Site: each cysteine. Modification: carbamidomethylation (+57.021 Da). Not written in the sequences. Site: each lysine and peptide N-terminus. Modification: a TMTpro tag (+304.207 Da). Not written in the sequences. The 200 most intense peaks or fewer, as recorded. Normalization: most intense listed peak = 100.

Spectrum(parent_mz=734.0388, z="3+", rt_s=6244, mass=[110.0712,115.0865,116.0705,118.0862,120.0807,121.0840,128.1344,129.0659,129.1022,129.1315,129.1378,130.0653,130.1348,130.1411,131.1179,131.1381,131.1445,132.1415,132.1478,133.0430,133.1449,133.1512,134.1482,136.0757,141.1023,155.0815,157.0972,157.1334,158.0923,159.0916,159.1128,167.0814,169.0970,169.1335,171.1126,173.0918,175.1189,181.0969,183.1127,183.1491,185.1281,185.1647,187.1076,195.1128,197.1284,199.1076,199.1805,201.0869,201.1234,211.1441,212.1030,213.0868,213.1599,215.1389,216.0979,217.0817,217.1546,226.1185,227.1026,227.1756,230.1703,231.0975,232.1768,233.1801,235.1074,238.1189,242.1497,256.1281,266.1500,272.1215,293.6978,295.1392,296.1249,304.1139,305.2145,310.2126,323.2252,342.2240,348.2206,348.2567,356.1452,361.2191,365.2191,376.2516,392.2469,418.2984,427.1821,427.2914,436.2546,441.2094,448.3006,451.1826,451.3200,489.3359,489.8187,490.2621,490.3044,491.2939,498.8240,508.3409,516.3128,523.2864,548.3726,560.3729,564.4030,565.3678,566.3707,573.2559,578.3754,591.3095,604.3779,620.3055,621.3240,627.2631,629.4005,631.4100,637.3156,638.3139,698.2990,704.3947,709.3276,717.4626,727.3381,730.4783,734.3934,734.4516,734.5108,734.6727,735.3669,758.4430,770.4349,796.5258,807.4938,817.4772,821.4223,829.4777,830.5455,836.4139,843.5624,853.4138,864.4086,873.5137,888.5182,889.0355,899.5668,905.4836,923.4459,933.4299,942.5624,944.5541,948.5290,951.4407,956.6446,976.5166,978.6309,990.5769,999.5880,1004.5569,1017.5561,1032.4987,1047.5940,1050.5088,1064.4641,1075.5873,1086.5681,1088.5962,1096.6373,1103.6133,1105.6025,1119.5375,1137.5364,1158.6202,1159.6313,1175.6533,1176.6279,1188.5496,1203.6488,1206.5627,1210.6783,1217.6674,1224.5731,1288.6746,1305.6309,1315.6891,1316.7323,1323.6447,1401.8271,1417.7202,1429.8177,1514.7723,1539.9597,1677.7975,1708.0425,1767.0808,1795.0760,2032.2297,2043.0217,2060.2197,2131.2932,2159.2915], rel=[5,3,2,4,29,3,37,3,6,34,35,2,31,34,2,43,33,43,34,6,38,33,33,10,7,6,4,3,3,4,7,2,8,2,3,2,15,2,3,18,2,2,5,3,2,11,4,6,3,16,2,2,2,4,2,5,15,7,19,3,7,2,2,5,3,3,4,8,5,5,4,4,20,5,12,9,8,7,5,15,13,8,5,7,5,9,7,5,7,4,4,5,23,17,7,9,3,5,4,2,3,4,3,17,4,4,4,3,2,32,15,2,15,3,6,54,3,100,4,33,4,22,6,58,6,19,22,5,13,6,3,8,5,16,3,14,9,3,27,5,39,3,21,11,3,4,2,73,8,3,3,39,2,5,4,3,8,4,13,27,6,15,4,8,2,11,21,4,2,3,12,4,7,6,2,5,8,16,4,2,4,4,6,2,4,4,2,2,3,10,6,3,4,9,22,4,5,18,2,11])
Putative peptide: MSDPESVSSVFSDTPIVV
Certainty: near certain
Molecular formula: C90[13C]7H155N19[15N]2O34S; Bond coverage: 12 of 17; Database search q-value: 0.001; Protein match: Amphoterin-induced protein 1 (Amigo1, Q80ZD7); Position in protein: 476-493
Ion assignments: 118.0862 y1; 217.1546 y2; 427.2914 y4; 436.2546 b1; 523.2864 b2; 638.3139 b3; 864.4086 b5; 951.4407 b6; 1050.5088 b7; 1137.5364 b8; 1224.5731 b9; 1323.6447 b10; 620.3055 b3-H2O; 933.4299 b6-H2O; 1032.4987 b7-H2O; 1119.5375 b8-H2O; 1206.5627 b9-H2O; 1305.6309 b10-H2O; 836.4139 a5; 923.4459 a6; 304.1139 int(SDT); 310.2126 int(PIV); 451.1826 int(FSDT); 120.0807 imm. F; 305.2145 tag ion; 128.1344 reporter; 129.1315 reporter; 129.1378 reporter; 130.1348 reporter; 130.1411 reporter; 131.1381 reporter; 131.1445 reporter; 132.1415 reporter; 132.1478 reporter; 133.1449 reporter; 133.1512 reporter; 134.1482 reporter; 121.0840 imm. F 13C

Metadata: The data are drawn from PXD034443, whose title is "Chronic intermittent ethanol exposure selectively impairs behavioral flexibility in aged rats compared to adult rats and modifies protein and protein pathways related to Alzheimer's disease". The sample was taken from Rattus norvegicus. Experimental condition: material: hippocampus; time: aged (70 weeks old at start); tmt mix: ethanol gavage and water gavage rats; fraction: 19. Cleaved with trypsin. Recorded on Q Exactive HF.